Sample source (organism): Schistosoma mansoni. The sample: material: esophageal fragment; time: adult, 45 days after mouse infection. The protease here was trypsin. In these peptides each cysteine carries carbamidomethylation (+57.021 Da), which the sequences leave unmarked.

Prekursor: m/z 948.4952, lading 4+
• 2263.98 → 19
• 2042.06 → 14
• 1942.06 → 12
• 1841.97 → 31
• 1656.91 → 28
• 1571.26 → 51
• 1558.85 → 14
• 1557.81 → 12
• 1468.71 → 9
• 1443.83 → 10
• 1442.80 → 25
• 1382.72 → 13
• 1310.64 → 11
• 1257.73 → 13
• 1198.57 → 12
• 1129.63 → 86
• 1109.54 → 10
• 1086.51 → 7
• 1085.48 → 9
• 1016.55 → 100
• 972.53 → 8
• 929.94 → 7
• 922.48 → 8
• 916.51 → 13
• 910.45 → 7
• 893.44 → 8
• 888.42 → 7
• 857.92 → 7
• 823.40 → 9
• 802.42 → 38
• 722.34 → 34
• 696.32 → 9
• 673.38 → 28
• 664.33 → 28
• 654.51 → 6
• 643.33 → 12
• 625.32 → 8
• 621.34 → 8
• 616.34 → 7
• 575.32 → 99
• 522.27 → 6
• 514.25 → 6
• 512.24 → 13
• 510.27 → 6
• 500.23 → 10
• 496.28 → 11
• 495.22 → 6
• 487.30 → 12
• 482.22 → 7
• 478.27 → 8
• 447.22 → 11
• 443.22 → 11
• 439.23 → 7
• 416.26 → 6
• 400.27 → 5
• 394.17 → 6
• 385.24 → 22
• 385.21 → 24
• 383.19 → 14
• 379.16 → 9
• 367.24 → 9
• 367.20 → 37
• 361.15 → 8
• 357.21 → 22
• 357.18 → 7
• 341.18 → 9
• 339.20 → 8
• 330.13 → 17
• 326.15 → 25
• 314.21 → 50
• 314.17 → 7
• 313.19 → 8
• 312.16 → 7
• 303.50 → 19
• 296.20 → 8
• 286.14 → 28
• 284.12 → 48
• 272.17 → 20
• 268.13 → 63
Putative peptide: SILAEEPSTVPDAPNNLTVADVDANKITLEWSKPR
How sure: 99%
PTMs: none; Chemical formula: C166H268N44O57; Explained intensity: 50%; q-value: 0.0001; Observed mass: 3789.952 Da
Fragment ions: y2 at 272.17; internal PDA at 284.12; internal PST at 286.14; b3-H2O at 296.20; internal VPD at 312.16; internal SKP at 313.19; internal LAE at 314.17; b3 at 314.21; internal PNN at 326.15; internal AEE at 330.13; b4-H2O at 367.24; internal VPDA at 383.19; internal PSTV at 385.21; b4 at 385.24; y3 at 400.27; internal PNNL at 439.23; internal LAEE at 443.22; y4 at 487.30; internal PDAPN at 495.22; b5-H2O at 496.28; b6-H2O at 625.32; b6 at 643.33; y5 at 673.38; y6 at 802.42; b9-H2O at 910.45; y8 at 1016.55; y9 at 1129.63; y10 at 1257.73; b13 at 1310.64; y25++ at 1382.72; y12 at 1442.80; y14 at 1656.91; y17 at 1942.06